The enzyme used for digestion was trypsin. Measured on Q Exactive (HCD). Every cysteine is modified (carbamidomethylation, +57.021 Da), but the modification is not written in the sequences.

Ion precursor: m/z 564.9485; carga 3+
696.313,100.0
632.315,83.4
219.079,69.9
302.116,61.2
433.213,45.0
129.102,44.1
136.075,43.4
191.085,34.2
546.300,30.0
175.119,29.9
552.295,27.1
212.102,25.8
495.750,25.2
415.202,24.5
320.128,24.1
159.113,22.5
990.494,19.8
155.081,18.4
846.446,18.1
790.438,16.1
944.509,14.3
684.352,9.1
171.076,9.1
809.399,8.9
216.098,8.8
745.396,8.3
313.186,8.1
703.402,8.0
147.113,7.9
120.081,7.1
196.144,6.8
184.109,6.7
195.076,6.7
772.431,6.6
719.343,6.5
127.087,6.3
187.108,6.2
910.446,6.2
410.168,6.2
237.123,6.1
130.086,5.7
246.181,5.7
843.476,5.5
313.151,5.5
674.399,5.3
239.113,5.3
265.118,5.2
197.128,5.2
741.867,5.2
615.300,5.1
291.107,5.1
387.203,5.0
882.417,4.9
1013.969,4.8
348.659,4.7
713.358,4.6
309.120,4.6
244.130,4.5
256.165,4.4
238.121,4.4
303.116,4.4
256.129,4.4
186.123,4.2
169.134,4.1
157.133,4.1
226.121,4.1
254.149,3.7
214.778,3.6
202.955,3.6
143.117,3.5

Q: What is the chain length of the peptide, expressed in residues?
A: A total of 16 residues.

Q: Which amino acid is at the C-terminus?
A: R (arginine).

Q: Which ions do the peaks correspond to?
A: y1 +R 175.119, y4 +GSN 433.213, y5 +L 546.300, y6 +K 674.399, y8 +GD 846.446, y10 +GS 990.494, y10 2+ 495.750, y11 2+ +L 552.295, y13 2+ +TY 684.352, b2 +NP 212.102, y4-H2O 415.202, b2-NH3 195.076, b3-NH3 309.120, b4-NH3 410.168, a2 184.109, int PNT 313.151, imm Y 136.075

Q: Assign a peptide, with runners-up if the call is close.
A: NPNTYLGSGDKLGSNR - 99%